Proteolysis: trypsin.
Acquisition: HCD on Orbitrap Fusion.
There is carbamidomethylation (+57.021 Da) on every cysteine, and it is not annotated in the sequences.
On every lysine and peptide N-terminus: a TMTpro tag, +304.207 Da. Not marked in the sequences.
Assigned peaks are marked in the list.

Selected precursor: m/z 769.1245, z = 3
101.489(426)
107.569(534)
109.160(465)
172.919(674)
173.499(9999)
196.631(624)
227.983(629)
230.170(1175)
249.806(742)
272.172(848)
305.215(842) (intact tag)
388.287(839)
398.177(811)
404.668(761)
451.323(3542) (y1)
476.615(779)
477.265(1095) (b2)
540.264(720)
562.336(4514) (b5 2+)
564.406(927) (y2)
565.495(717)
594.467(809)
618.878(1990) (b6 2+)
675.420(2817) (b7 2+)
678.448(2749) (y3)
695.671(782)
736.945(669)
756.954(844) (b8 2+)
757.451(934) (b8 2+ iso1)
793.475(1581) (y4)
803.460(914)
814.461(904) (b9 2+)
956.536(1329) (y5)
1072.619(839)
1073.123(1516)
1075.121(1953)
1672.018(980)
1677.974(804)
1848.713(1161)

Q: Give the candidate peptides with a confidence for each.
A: GDKVDILYN(deam)NIK
Conf.: 99%